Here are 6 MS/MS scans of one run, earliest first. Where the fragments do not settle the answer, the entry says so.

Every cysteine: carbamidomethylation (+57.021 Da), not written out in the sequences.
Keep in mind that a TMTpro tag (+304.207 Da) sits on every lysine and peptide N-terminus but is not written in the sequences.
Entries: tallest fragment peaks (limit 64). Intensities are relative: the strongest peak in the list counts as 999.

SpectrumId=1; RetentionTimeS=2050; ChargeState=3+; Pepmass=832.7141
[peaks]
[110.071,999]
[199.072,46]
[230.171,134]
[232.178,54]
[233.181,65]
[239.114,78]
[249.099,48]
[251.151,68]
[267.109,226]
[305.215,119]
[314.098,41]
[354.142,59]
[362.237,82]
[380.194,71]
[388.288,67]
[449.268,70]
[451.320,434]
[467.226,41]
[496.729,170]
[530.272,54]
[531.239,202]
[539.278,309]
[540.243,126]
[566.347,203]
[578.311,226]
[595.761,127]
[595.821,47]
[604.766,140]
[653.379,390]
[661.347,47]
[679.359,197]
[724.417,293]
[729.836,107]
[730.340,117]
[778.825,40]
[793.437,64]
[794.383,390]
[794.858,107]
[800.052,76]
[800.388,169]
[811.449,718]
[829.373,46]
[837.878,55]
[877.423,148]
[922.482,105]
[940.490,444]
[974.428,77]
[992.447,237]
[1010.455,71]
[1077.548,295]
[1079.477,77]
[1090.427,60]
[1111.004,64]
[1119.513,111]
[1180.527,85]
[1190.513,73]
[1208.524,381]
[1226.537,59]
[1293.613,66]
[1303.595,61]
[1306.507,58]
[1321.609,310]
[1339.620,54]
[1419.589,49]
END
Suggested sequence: GSETDT(+79.97)DSEIHESASDK
Estimated confidence: 0.75
Runners-up: GSETDTDS(+79.97)EIHESASDK 0.20
Too few site-determining ions to place the modification firmly.
Organism: Homo sapiens
Identified fragments (top candidate): H immonium at 110.071, HE-CO internal at 239.114, HE-H2O internal at 249.099, IH internal at 251.151, HE internal at 267.109, cleaved tag at 305.215, HES internal at 354.142, b1 at 362.237, EIH internal at 380.194, b2 at 449.268, y1 at 451.320, SEIH internal at 467.226, y7-H2O++ at 530.272, y7++ at 539.278, y2 at 566.347, b3 at 578.311, y8++ at 595.821, y3 at 653.379, b4-H2O at 661.347, b4 at 679.359, y4 at 724.417, b11-H3PO4++ at 729.836, b11-H3PO4++ iso1 at 730.340, b11++ at 778.825, y5-H2O at 793.437, b5 at 794.383, prec-H3PO4+++ at 800.052, prec-H3PO4+++ iso1 at 800.388, y5 at 811.449, b13-H3PO4++ at 837.878, b6-H3PO4 at 877.423, y6-H2O at 922.482, y6 at 940.490, b16-H3PO4++ at 974.428, b7-H3PO4 at 992.447, y7 at 1077.548, b8-H3PO4 at 1079.477, b7 at 1090.427, b9-H3PO4 at 1208.524, b9 at 1306.507, b10-H3PO4 at 1321.609, b10 at 1419.589

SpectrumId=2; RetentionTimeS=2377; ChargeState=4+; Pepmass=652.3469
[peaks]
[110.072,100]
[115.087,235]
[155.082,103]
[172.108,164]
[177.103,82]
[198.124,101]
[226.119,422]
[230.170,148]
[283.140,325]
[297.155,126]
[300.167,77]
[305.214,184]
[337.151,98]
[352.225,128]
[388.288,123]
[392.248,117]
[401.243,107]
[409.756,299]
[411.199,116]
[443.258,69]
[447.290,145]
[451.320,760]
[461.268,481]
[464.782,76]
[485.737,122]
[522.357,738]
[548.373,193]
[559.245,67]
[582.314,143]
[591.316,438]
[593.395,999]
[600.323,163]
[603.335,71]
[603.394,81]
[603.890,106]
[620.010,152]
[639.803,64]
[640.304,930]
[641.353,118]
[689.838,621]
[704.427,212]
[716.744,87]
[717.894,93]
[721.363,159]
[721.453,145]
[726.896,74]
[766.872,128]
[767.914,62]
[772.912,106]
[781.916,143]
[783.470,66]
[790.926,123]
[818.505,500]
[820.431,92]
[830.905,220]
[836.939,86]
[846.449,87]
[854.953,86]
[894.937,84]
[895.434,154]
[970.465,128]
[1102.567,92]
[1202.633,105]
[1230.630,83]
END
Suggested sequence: SS(+79.97)PSARPPDVPGQQPQAAK
Estimated confidence: 0.95
Runners-up: -
Formula: C97[13C]14H183N28[15N]4O37P | Theoretical neutral mass: 2605.3511 Da | Bond coverage: 12 of 18 | Organism: Homo sapiens
Identified fragments: PG internal at 155.082, QP-CO internal at 198.124, QP internal at 226.119, PGQ internal at 283.140, PQA internal at 297.155, cleaved tag at 305.214, b1 at 392.248, y5-NH3++ at 401.243, y5++ at 409.756, PGQQ internal at 411.199, y1 at 451.320, b2-H3PO4 at 461.268, b6++ at 485.737, y2 at 522.357, b2 at 559.245, b9-H3PO4++ at 591.316, y3 at 593.395, b9++ at 640.304, b10++ at 689.838, y4-NH3 at 704.427, b12-H3PO4++ at 717.894, y4 at 721.453, b12++ at 766.872, b13-H3PO4++ at 781.916, y5 at 818.505, b13++ at 830.905, b14++ at 894.937, b14++ iso1 at 895.434, b6 at 970.465

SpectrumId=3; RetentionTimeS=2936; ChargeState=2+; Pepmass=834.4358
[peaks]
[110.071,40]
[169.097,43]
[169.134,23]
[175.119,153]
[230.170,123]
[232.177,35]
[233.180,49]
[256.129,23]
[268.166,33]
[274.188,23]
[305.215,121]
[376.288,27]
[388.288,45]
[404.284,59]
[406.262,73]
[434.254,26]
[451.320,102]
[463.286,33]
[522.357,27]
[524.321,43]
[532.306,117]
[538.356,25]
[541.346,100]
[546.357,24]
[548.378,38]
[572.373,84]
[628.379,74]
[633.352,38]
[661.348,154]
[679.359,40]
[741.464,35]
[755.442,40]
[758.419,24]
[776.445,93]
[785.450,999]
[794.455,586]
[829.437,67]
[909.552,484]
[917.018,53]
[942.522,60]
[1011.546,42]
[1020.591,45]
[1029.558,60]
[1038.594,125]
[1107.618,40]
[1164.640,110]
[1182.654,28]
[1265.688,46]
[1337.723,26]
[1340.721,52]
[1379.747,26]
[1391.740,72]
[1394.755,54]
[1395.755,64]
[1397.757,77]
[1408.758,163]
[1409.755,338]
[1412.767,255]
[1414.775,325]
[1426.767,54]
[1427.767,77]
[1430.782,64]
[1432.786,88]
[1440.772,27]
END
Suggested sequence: TGS(+79.97)EPALSPAVVR
Estimated confidence: 0.99
Runners-up: -
Formula: C63[13C]7H120N17[15N]2O25P | Theoretical neutral mass: 1666.8616 Da | Bond coverage: 9 of 12 | Organism: Homo sapiens
Identified fragments: PA internal at 169.097, y1 at 175.119, SPA internal at 256.129, PAV internal at 268.166, y2 at 274.188, cleaved tag at 305.215, b1 at 406.262, b2 at 463.286, y5-NH3 at 524.321, b3-H3PO4 at 532.306, y5 at 541.346, y6 at 628.379, b4-H3PO4 at 661.348, y7 at 741.464, prec-H3PO4++ at 785.450, b6-H3PO4 at 829.437, y9 at 909.552, b7-H3PO4 at 942.522, y10-H2O at 1020.591, b8-H3PO4 at 1029.558, y10 at 1038.594, y11-H3PO4 at 1107.618, y12-H3PO4 at 1164.640

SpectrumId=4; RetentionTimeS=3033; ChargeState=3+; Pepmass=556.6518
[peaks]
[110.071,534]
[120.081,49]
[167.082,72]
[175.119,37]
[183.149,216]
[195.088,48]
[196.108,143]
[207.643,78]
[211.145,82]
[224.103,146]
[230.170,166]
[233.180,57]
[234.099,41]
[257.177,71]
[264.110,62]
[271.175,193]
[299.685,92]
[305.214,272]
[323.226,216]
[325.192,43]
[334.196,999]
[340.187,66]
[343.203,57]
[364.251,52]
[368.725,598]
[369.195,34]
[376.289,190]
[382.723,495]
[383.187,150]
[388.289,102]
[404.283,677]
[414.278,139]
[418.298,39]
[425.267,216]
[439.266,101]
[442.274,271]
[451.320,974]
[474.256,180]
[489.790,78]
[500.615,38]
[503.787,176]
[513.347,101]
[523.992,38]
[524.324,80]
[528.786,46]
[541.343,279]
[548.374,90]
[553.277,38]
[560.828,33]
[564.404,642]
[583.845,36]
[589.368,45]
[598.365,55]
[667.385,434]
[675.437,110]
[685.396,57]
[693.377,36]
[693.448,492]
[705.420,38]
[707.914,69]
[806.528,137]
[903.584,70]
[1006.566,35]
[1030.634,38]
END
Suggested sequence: VHGS(+79.97)PLELK
Estimated confidence: 0.99
Runners-up: -
Formula: C60[13C]14H125N14[15N]4O22P | Theoretical neutral mass: 1666.9305 Da | Bond coverage: 8 of 8 | Organism: Homo sapiens
Identified fragments: H immonium at 110.071, PL-CO internal at 183.149, HG internal at 195.088, PL internal at 211.145, b2++ at 271.175, b3++ at 299.685, cleaved tag at 305.214, b4-H3PO4++ at 334.196, PLE internal at 340.187, a1 at 376.289, b5-H3PO4++ at 382.723, b4++ at 383.187, b1 at 404.283, b6-H3PO4++ at 439.266, y1 at 451.320, b7-H3PO4++ at 503.787, a2 at 513.347, prec-H3PO4+++ at 523.992, b2 at 541.343, y2 at 564.404, y8-H3PO4++ at 583.845, b3 at 598.365, b4-H3PO4 at 667.385, y3-H2O at 675.437, y3 at 693.448, y4 at 806.528, y5 at 903.584, b7-H3PO4 at 1006.566

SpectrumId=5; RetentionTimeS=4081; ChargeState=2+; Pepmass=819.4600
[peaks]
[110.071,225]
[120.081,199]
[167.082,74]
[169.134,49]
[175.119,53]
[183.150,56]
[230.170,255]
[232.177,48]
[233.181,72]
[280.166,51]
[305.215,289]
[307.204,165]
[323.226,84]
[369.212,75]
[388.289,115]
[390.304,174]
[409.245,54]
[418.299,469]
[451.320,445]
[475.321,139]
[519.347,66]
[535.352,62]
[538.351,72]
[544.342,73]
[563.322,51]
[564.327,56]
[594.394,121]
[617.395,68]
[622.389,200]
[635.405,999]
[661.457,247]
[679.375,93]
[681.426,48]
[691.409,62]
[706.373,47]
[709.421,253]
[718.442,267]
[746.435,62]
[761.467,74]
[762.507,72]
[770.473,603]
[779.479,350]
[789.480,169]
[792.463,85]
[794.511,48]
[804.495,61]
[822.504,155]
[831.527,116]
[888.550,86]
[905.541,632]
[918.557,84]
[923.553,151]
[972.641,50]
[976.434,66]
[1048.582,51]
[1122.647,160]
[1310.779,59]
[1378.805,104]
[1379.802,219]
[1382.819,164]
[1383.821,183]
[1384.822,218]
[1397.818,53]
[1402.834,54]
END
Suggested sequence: LGFSLT(+79.97)PSK
Estimated confidence: 0.99
Runners-up: -
Formula: C60[13C]14H123N12[15N]4O22P | Theoretical neutral mass: 1636.9087 Da | Bond coverage: 8 of 8 | Organism: Homo sapiens
Identified fragments: F immonium at 120.081, cleaved tag at 305.215, a1 at 390.304, b1 at 418.299, y1 at 451.320, b2 at 475.321, y2 at 538.351, a3 at 594.394, y3-H2O at 617.395, b3 at 622.389, y3 at 635.405, a4 at 681.426, b4-H2O at 691.409, b4 at 709.421, y4-H3PO4 at 718.442, prec-H3PO4++ at 770.473, a5 at 794.511, b5-H2O at 804.495, b5 at 822.504, y5-H3PO4 at 831.527, b6-H3PO4 at 905.541, y6-H3PO4 at 918.557, y8-H3PO4 at 1122.647

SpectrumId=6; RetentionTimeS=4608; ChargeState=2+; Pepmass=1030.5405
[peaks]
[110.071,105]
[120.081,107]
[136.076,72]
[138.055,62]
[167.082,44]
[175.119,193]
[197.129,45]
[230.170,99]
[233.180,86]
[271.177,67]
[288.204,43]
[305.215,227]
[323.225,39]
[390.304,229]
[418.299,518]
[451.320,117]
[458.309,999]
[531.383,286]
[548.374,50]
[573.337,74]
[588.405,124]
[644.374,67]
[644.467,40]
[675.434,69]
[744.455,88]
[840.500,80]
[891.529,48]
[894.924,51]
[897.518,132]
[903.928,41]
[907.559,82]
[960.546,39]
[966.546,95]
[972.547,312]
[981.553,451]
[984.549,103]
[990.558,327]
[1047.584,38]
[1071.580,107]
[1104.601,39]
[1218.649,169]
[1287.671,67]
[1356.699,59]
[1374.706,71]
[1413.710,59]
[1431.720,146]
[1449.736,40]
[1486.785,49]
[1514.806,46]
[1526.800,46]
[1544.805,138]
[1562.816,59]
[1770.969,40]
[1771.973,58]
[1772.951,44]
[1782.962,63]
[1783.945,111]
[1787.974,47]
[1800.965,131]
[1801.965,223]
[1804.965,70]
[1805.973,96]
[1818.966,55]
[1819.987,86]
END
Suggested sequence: LLGSS(+79.97)FSSGPVADGIIR
Estimated confidence: 0.98
Runners-up: -
Formula: C82[13C]7H148N21[15N]2O30P | Theoretical neutral mass: 2059.0676 Da | Bond coverage: 14 of 16 | Organism: Homo sapiens
Identified fragments: F immonium at 120.081, y1 at 175.119, PV internal at 197.129, y2-NH3 at 271.177, y2 at 288.204, cleaved tag at 305.215, a1 at 390.304, b1 at 418.299, y4 at 458.309, b2 at 531.383, y5 at 573.337, b3 at 588.405, y6 at 644.374, b4 at 675.434, b5-H3PO4 at 744.455, y8 at 840.500, b6-H3PO4 at 891.529, y9 at 897.518, y10-H2O at 966.546, prec-H3PO4++ at 981.553, y10 at 984.549, y11 at 1071.580, y12 at 1218.649, y13-H3PO4 at 1287.671, y14-H3PO4 at 1374.706, y15-H3PO4 at 1431.720, y16-H3PO4 at 1544.805, b16-H3PO4 at 1787.974

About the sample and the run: Taxon: Homo sapiens. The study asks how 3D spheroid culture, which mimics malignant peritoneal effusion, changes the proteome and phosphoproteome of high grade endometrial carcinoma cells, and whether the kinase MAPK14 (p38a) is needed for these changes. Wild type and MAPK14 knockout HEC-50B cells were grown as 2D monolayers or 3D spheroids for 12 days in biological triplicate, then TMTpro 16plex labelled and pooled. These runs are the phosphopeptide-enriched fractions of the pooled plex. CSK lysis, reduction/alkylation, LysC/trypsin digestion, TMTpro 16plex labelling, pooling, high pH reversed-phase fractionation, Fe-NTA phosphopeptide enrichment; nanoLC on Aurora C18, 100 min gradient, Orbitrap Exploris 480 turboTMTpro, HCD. The sample: strain: HEC-50B; material: cells; time: 12 days culture; extract: phosphopeptides (Fe-NTA enrichment); mixed conditions: wild type and MAPK14 knockout, 2D monolayer and 3D spheroid; fraction: 3. Digestion: trypsin. The fragmentation method was HCD, and the measurements were made on Orbitrap Exploris 480.